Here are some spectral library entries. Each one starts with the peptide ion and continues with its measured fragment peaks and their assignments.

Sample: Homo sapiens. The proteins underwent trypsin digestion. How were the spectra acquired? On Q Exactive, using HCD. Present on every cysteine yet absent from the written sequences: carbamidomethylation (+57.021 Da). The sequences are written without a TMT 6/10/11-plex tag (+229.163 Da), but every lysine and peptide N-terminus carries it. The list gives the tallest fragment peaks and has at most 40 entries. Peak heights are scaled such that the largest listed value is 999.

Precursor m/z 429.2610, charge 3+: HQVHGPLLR
101.07 93 immonium Q
110.07 983 immonium H
155.08 154 int(GP)
158.09 73 y1-17
167.06 318
170.12 70
173.15 65
175.12 339 y1
178.19 86
183.15 90 int(PL-28)
192.63 170 y3-17(2+)
195.09 123 int(HG)
211.14 97 int(PL)
223.08 65
225.04 72
230.17 317 cleaved tag
234.15 65
248.15 198 b2(2+)
268.17 186 int(GPL)
271.18 107 y2-17
275.17 70
283.68 62
288.20 64 y2
339.23 149 a1
343.00 129
346.71 79 y6(2+)
352.21 71
359.03 999
367.23 708 b1
384.26 123 y3-17
394.72 93 b5(2+)
401.29 80 y3
467.29 140 a2
495.29 933 b2
498.34 285 y4
538.34 122 y5-17
555.36 761 y5
566.36 171 a3
594.36 277 b3
692.42 256 y6
Conf.: firm, 99%

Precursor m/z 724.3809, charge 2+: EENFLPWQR
120.08 213 immonium F
159.09 85 immonium W
175.12 577 y1
178.19 517
178.19 203
230.17 637 cleaved tag
248.18 109
256.14 208 int(PW-28)
269.12 95
284.14 251 int(PW)
286.15 236 y2-17
301.21 102
303.18 96 y2
331.22 162 a1
343.25 88
359.21 275 b1
412.20 221 int(PWQ)
455.20 87
472.23 117 y3-17
487.33 85
488.26 141 b2
513.36 86
552.26 92
569.28 471 y4-17
586.31 474 y4
602.30 733 b3
699.39 105 y5
715.87 118 precursor-17(2+)
721.37 523 a4
749.37 999 b4
834.46 230 a5
846.46 103 y6
862.45 679 b5
960.51 243 y7
1089.55 260 y8
1145.58 93 b7
1218.59 100
1275.61 85
1289.63 527
1292.64 407
Conf.: firm, 99%